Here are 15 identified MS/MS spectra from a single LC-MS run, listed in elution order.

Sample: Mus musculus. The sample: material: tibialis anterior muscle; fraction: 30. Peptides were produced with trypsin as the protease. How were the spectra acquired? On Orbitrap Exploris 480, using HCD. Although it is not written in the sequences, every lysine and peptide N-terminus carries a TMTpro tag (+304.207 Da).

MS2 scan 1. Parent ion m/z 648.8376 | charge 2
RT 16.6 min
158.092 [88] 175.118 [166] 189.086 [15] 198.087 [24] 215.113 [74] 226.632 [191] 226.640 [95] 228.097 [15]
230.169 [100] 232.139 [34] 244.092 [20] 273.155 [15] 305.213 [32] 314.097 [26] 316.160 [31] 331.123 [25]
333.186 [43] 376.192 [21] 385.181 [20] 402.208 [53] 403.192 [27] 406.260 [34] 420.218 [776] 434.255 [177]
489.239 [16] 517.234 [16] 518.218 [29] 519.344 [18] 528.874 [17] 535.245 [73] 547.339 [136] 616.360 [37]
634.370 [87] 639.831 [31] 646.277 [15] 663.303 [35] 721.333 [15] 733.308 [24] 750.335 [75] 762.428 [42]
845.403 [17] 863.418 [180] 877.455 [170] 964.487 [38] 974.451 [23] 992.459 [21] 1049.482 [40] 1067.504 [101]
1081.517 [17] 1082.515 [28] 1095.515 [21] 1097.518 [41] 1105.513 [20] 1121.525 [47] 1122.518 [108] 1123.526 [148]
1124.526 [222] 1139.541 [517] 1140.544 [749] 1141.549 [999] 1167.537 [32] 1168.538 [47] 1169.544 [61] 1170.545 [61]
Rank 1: ELSQDSTGR [almost certain]
Chemical formula: C46[13C]7H90N14[15N]2O21; Theoretical neutral mass: 1295.6642 Da; Backbone bonds with an ion: 8 of 8; Neutral mass: 1295.661 Da
Peak identities:
m/z 158.092: y1-NH3
m/z 175.118: y1
m/z 215.113: y2-NH3
m/z 232.139: y2
m/z 305.213: tag ion
m/z 316.160: y3-NH3
m/z 331.123: SQD internal
m/z 333.186: y3
m/z 402.208: y4-H2O
m/z 403.192: y4-NH3
m/z 406.260: a1
m/z 420.218: y4
m/z 434.255: b1
m/z 517.234: y5-H2O
m/z 518.218: y5-NH3
m/z 519.344: a2
m/z 535.245: y5
m/z 547.339: b2
m/z 616.360: b3-H2O
m/z 634.370: b3
m/z 639.831: precursor-H2O++
m/z 646.277: y6-NH3
m/z 663.303: y6
m/z 733.308: y7-NH3
m/z 750.335: y7
m/z 762.428: b4
m/z 845.403: y8-H2O
m/z 863.418: y8
m/z 877.455: b5
m/z 964.487: b6

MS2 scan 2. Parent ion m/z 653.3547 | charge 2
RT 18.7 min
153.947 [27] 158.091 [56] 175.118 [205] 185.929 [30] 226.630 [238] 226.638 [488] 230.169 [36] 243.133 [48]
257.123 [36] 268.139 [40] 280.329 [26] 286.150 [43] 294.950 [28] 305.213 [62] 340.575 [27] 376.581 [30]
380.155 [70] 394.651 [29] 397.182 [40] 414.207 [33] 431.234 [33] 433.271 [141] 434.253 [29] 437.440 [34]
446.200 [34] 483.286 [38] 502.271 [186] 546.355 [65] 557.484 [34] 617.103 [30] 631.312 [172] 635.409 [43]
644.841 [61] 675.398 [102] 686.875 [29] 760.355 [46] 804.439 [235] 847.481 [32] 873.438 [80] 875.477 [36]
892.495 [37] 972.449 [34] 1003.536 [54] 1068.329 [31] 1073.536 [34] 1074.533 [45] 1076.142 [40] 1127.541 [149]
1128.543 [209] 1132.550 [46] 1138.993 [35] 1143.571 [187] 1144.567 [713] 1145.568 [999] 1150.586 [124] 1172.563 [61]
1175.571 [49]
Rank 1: QLEEAQQR [almost certain]
Chemical formula: C48[13C]7H93N15[15N]2O19; Theoretical neutral mass: 1304.7009 Da; Backbone bonds with an ion: 7 of 7; Neutral mass: 1304.695 Da
Peak identities:
m/z 158.091: y1-NH3
m/z 175.118: y1
m/z 286.150: y2-NH3
m/z 305.213: tag ion
m/z 414.207: y3-NH3
m/z 431.234: y3
m/z 433.271: b1
m/z 502.271: y4
m/z 546.355: b2
m/z 631.312: y5
m/z 644.841: precursor-NH3++
m/z 675.398: b3
m/z 760.355: y6
m/z 804.439: b4
m/z 847.481: a5
m/z 873.438: y7
m/z 875.477: b5
m/z 1003.536: b6

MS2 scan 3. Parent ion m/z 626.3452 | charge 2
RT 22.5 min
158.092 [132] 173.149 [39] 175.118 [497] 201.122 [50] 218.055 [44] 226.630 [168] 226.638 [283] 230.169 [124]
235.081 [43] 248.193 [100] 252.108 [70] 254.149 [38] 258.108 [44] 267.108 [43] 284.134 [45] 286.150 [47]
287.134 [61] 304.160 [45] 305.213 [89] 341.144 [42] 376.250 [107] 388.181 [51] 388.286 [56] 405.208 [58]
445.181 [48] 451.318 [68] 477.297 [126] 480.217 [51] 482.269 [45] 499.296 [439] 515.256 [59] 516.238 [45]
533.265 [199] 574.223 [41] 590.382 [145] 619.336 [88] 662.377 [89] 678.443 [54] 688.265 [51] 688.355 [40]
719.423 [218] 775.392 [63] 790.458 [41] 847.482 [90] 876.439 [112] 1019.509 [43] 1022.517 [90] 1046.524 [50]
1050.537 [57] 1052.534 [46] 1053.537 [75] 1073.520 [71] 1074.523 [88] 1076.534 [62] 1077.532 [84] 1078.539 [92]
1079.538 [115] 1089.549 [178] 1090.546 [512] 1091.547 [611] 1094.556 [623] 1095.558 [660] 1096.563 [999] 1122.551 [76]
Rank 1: ATLEQTER [almost certain]
Chemical formula: C46[13C]7H91N13[15N]2O19; Theoretical neutral mass: 1250.6791 Da; Backbone bonds with an ion: 7 of 7; Neutral mass: 1250.676 Da
Peak identities:
m/z 158.092: y1-NH3
m/z 175.118: y1
m/z 286.150: y2-H2O
m/z 287.134: y2-NH3
m/z 304.160: y2
m/z 305.213: tag ion
m/z 376.250: b1
m/z 388.181: y3-NH3
m/z 405.208: y3
m/z 477.297: b2
m/z 515.256: y4-H2O
m/z 516.238: y4-NH3
m/z 533.265: y4
m/z 590.382: b3
m/z 719.423: b4
m/z 775.392: y6
m/z 847.482: b5
m/z 876.439: y7

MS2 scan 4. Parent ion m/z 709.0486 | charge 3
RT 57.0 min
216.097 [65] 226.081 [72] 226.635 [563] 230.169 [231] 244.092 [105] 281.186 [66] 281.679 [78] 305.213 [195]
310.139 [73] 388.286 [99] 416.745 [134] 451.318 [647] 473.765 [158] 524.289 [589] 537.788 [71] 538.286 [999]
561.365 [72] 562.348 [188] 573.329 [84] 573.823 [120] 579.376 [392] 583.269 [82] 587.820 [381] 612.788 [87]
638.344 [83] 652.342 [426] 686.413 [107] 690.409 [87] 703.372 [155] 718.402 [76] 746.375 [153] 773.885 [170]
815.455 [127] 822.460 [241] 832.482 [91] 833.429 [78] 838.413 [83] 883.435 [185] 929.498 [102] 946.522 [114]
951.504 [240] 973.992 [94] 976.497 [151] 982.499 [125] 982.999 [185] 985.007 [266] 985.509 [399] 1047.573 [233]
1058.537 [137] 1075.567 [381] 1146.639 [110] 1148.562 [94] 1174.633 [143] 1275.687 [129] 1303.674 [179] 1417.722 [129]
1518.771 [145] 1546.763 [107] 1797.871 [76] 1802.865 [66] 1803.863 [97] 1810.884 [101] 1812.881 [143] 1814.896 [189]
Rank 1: RELENEVENEQK [almost certain]
Chemical formula: C77[13C]14H151N21[15N]4O32; Theoretical neutral mass: 2124.1308 Da; Backbone bonds with an ion: 8 of 11; Neutral mass: 2124.124 Da
Peak identities:
m/z 216.097: EN-CO internal
m/z 226.081: EN-H2O internal
m/z 244.092: EN internal
m/z 281.679: y2-NH3++
m/z 305.213: tag ion
m/z 416.745: b4++
m/z 451.318: y1
m/z 473.765: b5++
m/z 538.286: b6++
m/z 561.365: y2-H2O
m/z 562.348: y2-NH3
m/z 573.329: b2-NH3
m/z 579.376: y2
m/z 587.820: b7++
m/z 652.342: b8++
m/z 686.413: b3-NH3
m/z 690.409: y3-H2O
m/z 703.372: precursor-NH3+++
m/z 773.885: b10++
m/z 815.455: b4-NH3
m/z 822.460: y4
m/z 832.482: b4
m/z 929.498: b5-NH3
m/z 946.522: b5
m/z 951.504: y5
m/z 1047.573: a6
m/z 1058.537: b6-NH3
m/z 1075.567: b6
m/z 1146.639: a7
m/z 1174.633: b7
m/z 1275.687: a8
m/z 1303.674: b8
m/z 1417.722: b9
m/z 1518.771: a10
m/z 1546.763: b10

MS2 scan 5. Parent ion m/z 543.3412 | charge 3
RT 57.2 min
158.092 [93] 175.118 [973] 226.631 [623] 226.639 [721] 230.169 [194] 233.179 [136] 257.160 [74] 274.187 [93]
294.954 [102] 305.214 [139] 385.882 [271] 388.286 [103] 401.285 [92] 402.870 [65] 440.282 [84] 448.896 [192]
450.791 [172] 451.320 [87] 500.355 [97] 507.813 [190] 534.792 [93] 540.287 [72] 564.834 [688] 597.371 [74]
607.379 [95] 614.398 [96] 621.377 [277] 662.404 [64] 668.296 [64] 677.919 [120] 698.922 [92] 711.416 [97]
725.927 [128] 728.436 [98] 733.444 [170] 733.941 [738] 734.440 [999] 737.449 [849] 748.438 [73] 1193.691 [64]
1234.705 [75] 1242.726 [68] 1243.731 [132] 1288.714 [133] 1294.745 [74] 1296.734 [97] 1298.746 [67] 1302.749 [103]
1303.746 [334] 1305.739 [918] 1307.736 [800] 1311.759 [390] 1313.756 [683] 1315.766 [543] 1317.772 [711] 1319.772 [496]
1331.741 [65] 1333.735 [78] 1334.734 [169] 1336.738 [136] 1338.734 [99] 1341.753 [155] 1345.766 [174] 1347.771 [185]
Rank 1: YKNNILVR [almost certain]
Chemical formula: C62[13C]14H128N16[15N]4O18; Theoretical neutral mass: 1627.0067 Da; Backbone bonds with an ion: 6 of 7; Neutral mass: 1627.002 Da
Peak identities:
m/z 158.092: y1-NH3
m/z 175.118: y1
m/z 257.160: y2-NH3
m/z 274.187: y2
m/z 305.214: tag ion
m/z 440.282: a1
m/z 450.791: b2++
m/z 500.355: y4
m/z 507.813: b3++
m/z 564.834: b4++
m/z 597.371: y5-NH3
m/z 614.398: y5
m/z 621.377: b5++
m/z 677.919: b6++
m/z 711.416: y6-NH3
m/z 728.436: y6

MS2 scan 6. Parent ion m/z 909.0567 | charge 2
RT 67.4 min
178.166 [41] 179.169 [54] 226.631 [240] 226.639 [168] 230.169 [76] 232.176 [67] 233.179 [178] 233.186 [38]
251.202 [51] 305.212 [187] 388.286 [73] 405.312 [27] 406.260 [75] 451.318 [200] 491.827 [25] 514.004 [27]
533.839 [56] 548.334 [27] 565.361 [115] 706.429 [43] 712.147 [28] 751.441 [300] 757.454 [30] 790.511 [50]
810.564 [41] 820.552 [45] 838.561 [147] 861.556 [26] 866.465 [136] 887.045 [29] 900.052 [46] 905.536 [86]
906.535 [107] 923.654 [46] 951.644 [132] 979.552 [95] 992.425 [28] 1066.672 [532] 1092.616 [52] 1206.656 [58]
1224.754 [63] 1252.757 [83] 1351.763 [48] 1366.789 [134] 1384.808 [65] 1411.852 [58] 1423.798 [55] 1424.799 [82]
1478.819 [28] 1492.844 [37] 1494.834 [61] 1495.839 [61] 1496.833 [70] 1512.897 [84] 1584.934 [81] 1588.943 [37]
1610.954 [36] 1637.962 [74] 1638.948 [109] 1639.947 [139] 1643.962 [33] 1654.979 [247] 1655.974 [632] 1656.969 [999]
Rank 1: TKIDWNK [almost certain]
Chemical formula: C65[13C]21H140N14[15N]6O21; Theoretical neutral mass: 1816.1029 Da; Backbone bonds with an ion: 6 of 6; Neutral mass: 1816.099 Da
Peak identities:
m/z 305.212: tag ion
m/z 406.260: b1
m/z 451.318: y1
m/z 533.839: b4++
m/z 548.334: y2-NH3
m/z 565.361: y2
m/z 706.429: y6++
m/z 751.441: y3
m/z 810.564: a2
m/z 820.552: b2-H2O
m/z 838.561: b2
m/z 866.465: y4
m/z 900.052: precursor-H2O++
m/z 923.654: a3
m/z 951.644: b3
m/z 979.552: y5
m/z 1066.672: b4
m/z 1224.754: a5
m/z 1252.757: b5
m/z 1366.789: b6
m/z 1411.852: y6

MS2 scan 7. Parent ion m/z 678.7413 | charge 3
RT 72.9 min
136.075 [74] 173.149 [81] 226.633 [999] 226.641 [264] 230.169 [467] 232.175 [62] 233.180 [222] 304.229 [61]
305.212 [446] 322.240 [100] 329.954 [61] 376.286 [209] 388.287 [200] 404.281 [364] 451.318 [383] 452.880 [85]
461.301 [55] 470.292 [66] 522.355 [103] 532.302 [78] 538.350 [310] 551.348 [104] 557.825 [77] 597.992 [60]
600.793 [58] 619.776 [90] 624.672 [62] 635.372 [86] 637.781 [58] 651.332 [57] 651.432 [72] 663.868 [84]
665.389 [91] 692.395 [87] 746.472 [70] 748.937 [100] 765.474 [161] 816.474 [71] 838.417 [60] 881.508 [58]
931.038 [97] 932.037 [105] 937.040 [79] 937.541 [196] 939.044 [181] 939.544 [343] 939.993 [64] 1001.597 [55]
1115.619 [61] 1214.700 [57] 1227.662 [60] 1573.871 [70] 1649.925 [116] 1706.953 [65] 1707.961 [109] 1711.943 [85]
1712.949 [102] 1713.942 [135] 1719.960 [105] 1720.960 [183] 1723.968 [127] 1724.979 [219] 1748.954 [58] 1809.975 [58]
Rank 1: VFNGKDNISK [almost certain]
Chemical formula: C73[13C]21H155N17[15N]6O25; Theoretical neutral mass: 2033.2091 Da; Backbone bonds with an ion: 7 of 9; Neutral mass: 2033.202 Da
Peak identities:
m/z 305.212: tag ion
m/z 376.286: a1
m/z 404.281: b1
m/z 451.318: y1
m/z 538.350: y2
m/z 551.348: b2
m/z 635.372: b6++
m/z 651.432: y3
m/z 665.389: b3
m/z 692.395: b7++
m/z 748.937: b8++
m/z 765.474: y4

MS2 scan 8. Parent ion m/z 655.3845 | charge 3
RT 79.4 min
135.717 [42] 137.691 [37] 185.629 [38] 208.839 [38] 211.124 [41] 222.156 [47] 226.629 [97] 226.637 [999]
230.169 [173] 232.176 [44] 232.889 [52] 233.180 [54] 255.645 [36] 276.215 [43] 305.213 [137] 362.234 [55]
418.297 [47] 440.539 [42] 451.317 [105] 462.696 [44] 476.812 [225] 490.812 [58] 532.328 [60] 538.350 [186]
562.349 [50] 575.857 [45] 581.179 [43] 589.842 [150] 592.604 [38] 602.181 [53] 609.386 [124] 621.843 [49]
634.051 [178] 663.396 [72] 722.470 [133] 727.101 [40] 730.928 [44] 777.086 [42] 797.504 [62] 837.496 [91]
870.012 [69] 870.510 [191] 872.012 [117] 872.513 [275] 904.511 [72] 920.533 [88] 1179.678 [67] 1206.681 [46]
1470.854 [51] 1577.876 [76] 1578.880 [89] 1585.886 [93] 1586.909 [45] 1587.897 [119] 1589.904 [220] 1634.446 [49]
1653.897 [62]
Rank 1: GKWM(ox)DLASK [almost certain]
Chemical formula: C70[13C]21H149N15[15N]6O23S; Theoretical neutral mass: 1963.1383 Da; Backbone bonds with an ion: 7 of 8; Neutral mass: 1963.132 Da
Peak identities:
m/z 305.213: tag ion
m/z 362.234: b1
m/z 451.317: y1
m/z 490.812: b3++
m/z 538.350: y2
m/z 609.386: y3
m/z 621.843: b5++
m/z 634.051: precursor-CH4SO+++
m/z 722.470: y4
m/z 837.496: y5
m/z 920.533: y6-CH4SO
m/z 1585.886: y8-NH3

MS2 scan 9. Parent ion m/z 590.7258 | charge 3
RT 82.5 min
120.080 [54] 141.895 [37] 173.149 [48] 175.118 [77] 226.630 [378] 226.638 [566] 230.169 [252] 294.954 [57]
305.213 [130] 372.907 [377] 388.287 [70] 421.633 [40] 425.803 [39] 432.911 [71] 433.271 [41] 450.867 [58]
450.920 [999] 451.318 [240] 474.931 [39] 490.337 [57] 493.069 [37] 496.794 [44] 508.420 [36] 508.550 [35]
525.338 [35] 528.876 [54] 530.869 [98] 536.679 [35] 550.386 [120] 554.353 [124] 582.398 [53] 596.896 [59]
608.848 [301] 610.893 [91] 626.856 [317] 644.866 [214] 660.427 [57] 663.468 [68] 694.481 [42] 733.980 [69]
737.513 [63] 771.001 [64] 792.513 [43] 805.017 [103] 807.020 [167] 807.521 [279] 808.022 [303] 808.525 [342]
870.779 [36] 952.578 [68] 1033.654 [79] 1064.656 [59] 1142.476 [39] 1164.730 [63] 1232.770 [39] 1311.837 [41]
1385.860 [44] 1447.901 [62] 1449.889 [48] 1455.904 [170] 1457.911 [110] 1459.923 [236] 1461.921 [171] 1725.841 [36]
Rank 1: KLQELVK [highly likely]
Chemical formula: C63[13C]21H147N13[15N]6O20; Theoretical neutral mass: 1769.1596 Da; Backbone bonds with an ion: 6 of 6; Neutral mass: 1769.156 Da
Peak identities:
m/z 305.213: tag ion
m/z 425.803: b2++
m/z 451.318: y1
m/z 550.386: y2
m/z 554.353: b4++
m/z 610.893: b5++
m/z 660.427: b6++
m/z 663.468: y3
m/z 737.513: b1
m/z 792.513: y4
m/z 1033.654: y6

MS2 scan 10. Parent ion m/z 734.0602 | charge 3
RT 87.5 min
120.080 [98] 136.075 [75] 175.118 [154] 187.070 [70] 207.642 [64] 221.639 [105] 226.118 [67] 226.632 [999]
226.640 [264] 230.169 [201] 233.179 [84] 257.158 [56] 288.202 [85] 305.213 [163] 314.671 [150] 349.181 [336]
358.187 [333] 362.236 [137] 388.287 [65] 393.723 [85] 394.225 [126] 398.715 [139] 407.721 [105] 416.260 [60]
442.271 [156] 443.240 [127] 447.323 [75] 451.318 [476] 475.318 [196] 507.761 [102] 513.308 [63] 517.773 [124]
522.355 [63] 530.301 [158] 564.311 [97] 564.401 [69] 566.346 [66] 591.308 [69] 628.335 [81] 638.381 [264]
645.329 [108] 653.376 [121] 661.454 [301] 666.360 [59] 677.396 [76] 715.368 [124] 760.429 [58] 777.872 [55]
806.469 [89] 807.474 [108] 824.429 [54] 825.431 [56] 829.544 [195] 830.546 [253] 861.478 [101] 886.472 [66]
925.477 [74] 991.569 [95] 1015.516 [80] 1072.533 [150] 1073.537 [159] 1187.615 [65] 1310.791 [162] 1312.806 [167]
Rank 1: MQIM(ox)THFPGAISDK [highly likely]
Chemical formula: C85[13C]14H160N20[15N]4O27S2; Theoretical neutral mass: 2199.1677 Da; Backbone bonds with an ion: 8 of 13; Neutral mass: 2199.159 Da
Peak identities:
m/z 120.080: immonium F
m/z 305.213: tag ion
m/z 451.318: y1
m/z 564.311: b2
m/z 566.346: y2
m/z 653.376: y3
m/z 677.396: b3
m/z 760.429: b4-CH4SO
m/z 824.429: b4
m/z 825.431: b4 M+1
m/z 861.478: b5-CH4SO
m/z 925.477: b5
m/z 991.569: y7

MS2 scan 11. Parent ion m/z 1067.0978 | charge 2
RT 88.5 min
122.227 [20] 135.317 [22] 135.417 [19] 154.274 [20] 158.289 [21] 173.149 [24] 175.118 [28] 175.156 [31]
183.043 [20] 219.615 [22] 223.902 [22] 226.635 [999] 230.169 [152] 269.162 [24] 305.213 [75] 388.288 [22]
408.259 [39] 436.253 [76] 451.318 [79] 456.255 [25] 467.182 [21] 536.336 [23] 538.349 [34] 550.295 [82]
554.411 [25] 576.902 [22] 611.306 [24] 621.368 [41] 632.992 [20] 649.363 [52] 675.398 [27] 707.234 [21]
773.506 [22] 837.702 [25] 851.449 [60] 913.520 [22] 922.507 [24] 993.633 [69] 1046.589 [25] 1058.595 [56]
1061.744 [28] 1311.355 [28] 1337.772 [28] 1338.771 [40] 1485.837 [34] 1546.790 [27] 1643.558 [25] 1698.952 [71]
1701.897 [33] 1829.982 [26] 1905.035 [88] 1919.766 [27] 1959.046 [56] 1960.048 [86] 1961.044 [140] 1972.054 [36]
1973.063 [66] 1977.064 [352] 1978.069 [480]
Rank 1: MNVFNTEVRSLSK [highly likely]
Chemical formula: C81[13C]14H159N21[15N]4O27S; Theoretical neutral mass: 2132.1909 Da; Backbone bonds with an ion: 7 of 12; Neutral mass: 2132.181 Da
Peak identities:
m/z 305.213: tag ion
m/z 408.259: a1
m/z 436.253: b1
m/z 451.318: y1
m/z 538.349: y2
m/z 550.295: b2
m/z 621.368: a3
m/z 649.363: b3
m/z 993.633: y6
m/z 1337.772: y9
m/z 1338.771: y9 M+1

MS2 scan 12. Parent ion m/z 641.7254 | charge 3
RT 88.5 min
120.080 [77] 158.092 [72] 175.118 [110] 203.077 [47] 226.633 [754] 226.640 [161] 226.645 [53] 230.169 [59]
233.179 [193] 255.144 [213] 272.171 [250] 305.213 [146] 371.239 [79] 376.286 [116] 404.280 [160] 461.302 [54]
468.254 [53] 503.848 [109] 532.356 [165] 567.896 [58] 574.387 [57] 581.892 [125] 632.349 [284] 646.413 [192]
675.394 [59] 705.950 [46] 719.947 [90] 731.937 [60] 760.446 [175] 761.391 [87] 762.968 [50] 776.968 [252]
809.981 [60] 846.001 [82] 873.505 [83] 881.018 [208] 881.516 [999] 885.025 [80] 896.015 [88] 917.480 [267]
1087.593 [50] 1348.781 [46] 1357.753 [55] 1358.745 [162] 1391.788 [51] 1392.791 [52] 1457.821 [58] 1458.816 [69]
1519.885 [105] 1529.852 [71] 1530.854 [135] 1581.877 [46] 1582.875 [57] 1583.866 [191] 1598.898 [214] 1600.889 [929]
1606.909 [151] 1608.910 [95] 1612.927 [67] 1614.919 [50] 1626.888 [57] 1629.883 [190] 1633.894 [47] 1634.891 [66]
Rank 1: VGLKGVEFNVPR [almost certain]
Chemical formula: C76[13C]14H149N19[15N]4O22; Theoretical neutral mass: 1922.1599 Da; Backbone bonds with an ion: 11 of 11; Neutral mass: 1922.154 Da
Peak identities:
m/z 120.080: immonium F
m/z 158.092: y1-NH3
m/z 175.118: y1
m/z 255.144: y2-NH3
m/z 272.171: y2
m/z 305.213: tag ion
m/z 371.239: y3
m/z 376.286: a1
m/z 404.280: b1
m/z 461.302: b2
m/z 468.254: y4-NH3
m/z 503.848: b4++
m/z 532.356: b5++
m/z 574.387: b3
m/z 581.892: b6++
m/z 632.349: y5
m/z 646.413: b7++
m/z 675.394: y9++
m/z 719.947: b8++
m/z 731.937: y10++
m/z 760.446: y11++
m/z 761.391: y6
m/z 776.968: b9++
m/z 917.480: y8
m/z 1519.885: y11

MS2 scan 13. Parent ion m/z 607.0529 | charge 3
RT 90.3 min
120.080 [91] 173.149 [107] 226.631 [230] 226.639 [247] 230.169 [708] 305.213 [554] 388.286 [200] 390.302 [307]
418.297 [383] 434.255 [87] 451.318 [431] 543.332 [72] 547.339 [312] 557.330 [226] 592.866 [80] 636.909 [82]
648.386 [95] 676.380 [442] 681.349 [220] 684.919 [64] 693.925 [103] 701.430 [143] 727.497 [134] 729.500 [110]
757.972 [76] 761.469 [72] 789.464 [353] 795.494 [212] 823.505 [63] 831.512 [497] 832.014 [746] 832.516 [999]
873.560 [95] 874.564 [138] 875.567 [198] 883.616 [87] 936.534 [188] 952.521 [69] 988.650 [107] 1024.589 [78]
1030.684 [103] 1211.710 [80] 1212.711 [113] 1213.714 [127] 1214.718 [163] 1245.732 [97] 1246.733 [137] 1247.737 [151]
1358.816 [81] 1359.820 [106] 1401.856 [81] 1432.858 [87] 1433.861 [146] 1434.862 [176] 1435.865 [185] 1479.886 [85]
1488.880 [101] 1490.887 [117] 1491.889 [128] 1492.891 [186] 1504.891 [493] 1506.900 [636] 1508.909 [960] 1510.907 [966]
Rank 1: IEEIFKK [almost certain]
Chemical formula: C67[13C]21H146N12[15N]6O21; Theoretical neutral mass: 1818.1437 Da; Backbone bonds with an ion: 6 of 6; Neutral mass: 1818.137 Da
Peak identities:
m/z 120.080: immonium F
m/z 305.213: tag ion
m/z 390.302: a1
m/z 418.297: b1
m/z 451.318: y1
m/z 547.339: b2
m/z 636.909: y5++
m/z 648.386: a3
m/z 676.380: b3
m/z 684.919: b6++
m/z 701.430: y6++
m/z 761.469: a4
m/z 789.464: b4
m/z 883.616: y2
m/z 936.534: b5
m/z 1030.684: y3
m/z 1401.856: y6

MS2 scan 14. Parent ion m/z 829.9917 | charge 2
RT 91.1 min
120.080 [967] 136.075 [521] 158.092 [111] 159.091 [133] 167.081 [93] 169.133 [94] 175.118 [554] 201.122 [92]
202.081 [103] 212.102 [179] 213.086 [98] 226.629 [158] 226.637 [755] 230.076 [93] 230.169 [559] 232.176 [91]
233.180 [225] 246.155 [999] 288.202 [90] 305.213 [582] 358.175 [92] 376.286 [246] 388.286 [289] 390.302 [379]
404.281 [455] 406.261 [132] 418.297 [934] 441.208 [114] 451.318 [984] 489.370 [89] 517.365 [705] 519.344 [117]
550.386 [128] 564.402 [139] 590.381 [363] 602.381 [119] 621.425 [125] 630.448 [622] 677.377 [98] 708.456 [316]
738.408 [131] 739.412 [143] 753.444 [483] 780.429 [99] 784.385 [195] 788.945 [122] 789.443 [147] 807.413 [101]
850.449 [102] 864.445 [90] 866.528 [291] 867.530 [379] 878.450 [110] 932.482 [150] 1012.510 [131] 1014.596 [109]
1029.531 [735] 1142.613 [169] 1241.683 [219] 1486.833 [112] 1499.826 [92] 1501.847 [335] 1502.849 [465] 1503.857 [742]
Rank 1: LVLPPYLTPDAR [almost certain]
Chemical formula: C72[13C]7H128N16[15N]2O20; Theoretical neutral mass: 1657.9728 Da; Backbone bonds with an ion: 6 of 11; Neutral mass: 1657.969 Da
Peak identities:
m/z 136.075: immonium Y
m/z 158.092: y1-NH3
m/z 175.118: y1
m/z 246.155: y2
m/z 305.213: tag ion
m/z 358.175: PPY internal
m/z 390.302: a1
m/z 418.297: b1
m/z 441.208: y4-NH3
m/z 489.370: a2
m/z 517.365: b2
m/z 630.448: b3
m/z 932.482: y8
m/z 1012.510: y9-NH3
m/z 1029.531: y9
m/z 1142.613: y10
m/z 1241.683: y11

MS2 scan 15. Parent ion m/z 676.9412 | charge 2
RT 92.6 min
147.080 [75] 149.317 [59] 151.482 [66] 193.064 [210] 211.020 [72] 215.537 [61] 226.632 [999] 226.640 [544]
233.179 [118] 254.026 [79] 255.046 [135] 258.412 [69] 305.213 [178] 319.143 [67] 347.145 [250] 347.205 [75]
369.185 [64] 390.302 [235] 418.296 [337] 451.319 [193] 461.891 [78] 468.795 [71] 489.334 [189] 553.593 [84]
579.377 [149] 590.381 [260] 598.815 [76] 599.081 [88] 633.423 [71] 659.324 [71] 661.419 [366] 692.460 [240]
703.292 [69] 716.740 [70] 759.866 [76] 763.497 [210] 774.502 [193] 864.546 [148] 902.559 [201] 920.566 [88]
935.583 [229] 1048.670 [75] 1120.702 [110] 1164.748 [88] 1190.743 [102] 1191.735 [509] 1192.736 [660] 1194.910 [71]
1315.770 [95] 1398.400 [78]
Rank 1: LATALQK [highly likely]
Chemical formula: C49[13C]14H111N11[15N]4O16; Theoretical neutral mass: 1351.8684 Da; Backbone bonds with an ion: 6 of 6; Neutral mass: 1351.868 Da
Peak identities:
m/z 305.213: tag ion
m/z 390.302: a1
m/z 418.296: b1
m/z 451.319: y1
m/z 489.334: b2
m/z 579.377: y2
m/z 590.381: b3
m/z 633.423: a4
m/z 661.419: b4
m/z 692.460: y3
m/z 763.497: y4
m/z 774.502: b5
m/z 864.546: y5
m/z 902.559: b6
m/z 935.583: y6